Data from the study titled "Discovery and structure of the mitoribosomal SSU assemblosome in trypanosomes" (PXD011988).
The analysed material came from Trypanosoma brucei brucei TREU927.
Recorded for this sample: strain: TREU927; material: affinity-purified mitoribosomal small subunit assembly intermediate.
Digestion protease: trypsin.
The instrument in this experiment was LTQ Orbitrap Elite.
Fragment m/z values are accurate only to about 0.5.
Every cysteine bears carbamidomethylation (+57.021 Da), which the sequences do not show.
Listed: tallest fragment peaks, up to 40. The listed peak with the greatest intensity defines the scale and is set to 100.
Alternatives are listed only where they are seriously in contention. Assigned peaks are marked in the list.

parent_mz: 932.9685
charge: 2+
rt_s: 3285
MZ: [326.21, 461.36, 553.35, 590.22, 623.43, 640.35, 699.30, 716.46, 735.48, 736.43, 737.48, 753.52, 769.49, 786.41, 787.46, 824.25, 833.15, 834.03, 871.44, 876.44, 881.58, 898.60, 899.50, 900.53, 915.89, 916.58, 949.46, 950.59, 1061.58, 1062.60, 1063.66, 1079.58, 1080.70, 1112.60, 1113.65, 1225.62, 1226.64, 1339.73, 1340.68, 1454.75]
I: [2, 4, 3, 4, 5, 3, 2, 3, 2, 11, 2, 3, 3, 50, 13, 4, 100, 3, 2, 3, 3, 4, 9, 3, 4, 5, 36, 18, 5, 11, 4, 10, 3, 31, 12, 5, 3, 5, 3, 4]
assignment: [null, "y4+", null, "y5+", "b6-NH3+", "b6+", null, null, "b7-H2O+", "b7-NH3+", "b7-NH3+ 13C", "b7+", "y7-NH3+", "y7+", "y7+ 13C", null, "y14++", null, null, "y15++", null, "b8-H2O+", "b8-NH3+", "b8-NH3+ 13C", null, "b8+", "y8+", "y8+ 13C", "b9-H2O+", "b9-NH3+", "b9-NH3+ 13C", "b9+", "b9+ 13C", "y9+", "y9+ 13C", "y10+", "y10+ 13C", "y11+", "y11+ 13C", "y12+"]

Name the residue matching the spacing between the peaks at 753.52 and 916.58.
The step is 163.06; tyrosine (Y) has residue mass 163.06 and matches it.

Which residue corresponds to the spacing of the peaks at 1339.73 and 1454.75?
The residue matching the gap of 115.02 is aspartate (D), residue mass 115.03.

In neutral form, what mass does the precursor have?
(m/z − 1.00728) × 2 = 1863.922 Da.

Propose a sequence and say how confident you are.
- LSPLDNLYYPVEENAK [99%]

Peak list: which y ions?
y4, y5, y7, y8, y9, y10, y11, y12, y14 and y15.

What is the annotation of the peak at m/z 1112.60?
m/z: 1112.60 | Ion: y9+ | Description: the last 9 residues (YYPVEENAK), charge 1+